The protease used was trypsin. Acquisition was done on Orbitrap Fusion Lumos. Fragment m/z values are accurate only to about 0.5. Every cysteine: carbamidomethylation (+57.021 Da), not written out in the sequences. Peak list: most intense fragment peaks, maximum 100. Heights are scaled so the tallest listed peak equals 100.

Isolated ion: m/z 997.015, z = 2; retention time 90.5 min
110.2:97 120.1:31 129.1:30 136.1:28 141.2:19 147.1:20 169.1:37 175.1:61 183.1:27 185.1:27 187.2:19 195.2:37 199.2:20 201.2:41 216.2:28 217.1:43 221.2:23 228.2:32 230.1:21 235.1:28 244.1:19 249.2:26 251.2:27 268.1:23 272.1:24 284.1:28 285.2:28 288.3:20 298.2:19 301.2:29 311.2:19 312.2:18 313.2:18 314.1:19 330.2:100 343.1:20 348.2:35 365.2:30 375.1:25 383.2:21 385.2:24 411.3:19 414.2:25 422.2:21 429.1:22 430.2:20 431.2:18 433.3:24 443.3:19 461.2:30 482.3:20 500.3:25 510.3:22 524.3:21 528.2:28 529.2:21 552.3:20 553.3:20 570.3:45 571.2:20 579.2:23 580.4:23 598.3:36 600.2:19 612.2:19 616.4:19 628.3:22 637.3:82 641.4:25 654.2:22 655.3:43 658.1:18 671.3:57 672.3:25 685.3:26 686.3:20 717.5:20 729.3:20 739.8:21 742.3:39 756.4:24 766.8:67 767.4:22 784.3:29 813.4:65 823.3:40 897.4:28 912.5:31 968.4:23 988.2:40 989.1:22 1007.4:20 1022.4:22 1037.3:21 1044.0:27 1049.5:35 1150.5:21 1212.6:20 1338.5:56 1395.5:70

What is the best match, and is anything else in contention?
FSIIHGPFSALADYVAER (firm)

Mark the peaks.
- 175.1: y1
- 375.1: y3
- 637.3: y5
- 823.3: y7
- 1007.4: y9
- 1338.5: y12
- 1395.5: y13
- 766.8: y14^2+
- 235.1: b2
- 348.2: b3
- 461.2: b4
- 598.3: b5
- 655.3: b6
- 217.1: b2-H2O
- 330.2: b3-H2O
- 443.3: b4-H2O
- 968.4: b9-H2O
- 433.3: a4
- 570.3: a5
- 988.2: parent-H2O^2+
- 110.2: imm H
- 136.1: imm Y

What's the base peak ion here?
The identity of the m/z 330.2 peak is b3-H2O: the first 3 residues (FSI), charge 1+ after loss of water.

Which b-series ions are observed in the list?
b2, b3, b4, b5 and b6.

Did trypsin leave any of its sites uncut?
None.

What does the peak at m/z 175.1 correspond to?
m/z 175.1 is due to y1, that is, the last residue (R), charge 1+.